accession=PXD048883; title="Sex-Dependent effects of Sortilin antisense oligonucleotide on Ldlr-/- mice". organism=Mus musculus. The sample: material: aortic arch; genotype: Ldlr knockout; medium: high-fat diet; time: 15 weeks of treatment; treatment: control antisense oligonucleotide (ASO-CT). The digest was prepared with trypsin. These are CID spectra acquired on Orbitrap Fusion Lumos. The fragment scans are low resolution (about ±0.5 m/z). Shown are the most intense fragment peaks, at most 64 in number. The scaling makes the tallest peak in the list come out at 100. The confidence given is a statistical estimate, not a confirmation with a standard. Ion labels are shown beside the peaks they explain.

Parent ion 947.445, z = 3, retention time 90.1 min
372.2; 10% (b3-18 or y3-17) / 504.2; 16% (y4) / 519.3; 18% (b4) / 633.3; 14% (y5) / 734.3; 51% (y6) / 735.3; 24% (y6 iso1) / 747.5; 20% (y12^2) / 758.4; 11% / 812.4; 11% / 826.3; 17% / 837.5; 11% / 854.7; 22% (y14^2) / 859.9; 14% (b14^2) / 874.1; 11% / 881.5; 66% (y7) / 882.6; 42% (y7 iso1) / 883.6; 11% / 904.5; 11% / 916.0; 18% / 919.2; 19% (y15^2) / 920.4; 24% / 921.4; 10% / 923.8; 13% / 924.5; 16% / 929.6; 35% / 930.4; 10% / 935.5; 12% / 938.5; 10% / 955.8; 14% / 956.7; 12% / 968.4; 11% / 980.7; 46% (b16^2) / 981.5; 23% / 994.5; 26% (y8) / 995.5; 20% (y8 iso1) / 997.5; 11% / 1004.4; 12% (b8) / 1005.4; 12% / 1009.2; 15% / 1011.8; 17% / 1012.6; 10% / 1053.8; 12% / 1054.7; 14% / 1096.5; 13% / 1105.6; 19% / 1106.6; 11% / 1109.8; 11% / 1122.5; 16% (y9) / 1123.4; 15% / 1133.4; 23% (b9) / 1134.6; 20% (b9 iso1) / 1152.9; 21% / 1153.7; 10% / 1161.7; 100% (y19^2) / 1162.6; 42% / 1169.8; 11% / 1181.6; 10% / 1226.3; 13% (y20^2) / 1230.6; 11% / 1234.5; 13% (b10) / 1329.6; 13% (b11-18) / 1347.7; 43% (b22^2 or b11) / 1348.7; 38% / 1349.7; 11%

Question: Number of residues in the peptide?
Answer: Peptide length = 23 residues.

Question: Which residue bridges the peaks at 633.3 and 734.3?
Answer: The gap comes to 101.0. The residue that fits is threonine (T), residue mass 101.0.

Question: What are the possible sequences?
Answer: EFLEPDSWETLDQQQLFTEDELK
Probability correct: 0.99
Runners-up: none close

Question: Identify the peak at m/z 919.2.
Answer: m/z 919.2 corresponds to y15^2, i.e. the last 15 residues (ETLDQQQLFTEDELK), charge 2+.

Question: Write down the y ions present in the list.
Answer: y4, y5, y6, y7, y8, y9, y12, y14, y15, y19 and y20.